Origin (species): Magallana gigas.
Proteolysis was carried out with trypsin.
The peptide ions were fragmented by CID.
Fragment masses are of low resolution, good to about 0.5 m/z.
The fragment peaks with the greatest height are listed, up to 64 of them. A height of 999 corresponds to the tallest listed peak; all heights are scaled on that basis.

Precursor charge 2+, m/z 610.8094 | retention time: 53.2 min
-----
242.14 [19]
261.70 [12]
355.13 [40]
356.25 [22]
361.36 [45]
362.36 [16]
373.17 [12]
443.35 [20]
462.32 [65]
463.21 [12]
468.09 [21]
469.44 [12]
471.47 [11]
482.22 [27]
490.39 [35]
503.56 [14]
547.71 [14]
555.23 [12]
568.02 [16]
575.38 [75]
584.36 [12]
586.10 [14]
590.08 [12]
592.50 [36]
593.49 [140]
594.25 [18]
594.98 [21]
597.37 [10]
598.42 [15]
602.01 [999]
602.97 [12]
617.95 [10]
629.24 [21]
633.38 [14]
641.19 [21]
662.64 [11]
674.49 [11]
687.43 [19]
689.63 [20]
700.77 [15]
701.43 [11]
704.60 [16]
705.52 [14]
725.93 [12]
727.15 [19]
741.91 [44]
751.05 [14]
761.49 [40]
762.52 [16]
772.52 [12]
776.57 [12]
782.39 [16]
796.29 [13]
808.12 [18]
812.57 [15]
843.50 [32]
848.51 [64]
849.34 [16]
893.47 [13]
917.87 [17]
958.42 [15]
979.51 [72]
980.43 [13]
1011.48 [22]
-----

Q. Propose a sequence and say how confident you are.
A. QIMSGELTWR
Probability correct: 0.99

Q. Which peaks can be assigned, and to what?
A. 361.36 = y(2); 462.32 = y(3); 575.38 = y(4); 761.49 = y(6); 848.51 = y(7); 979.51 = y(8); 490.39 = y(8)++; 355.13 = b(3)-H2O; 443.35 = b(4)-NH3; 629.24 = b(6)-NH3; 843.50 = b(8)-NH3; 602.01 = precursor-H2O++; 463.21 = y(3) isotope; 762.52 = y(6) isotope; 849.34 = y(7) isotope; 980.43 = y(8) isotope

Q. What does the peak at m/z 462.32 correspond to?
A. Peak at m/z 462.32, assigned y(3): the last 3 residues (TWR), charge 1+.

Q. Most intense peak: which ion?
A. The annotation at m/z 602.01 is precursor-H2O++, which stands for the whole peptide after loss of water.

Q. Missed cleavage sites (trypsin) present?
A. None present.

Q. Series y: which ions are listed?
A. y2, y3, y4, y6, y7 and y8.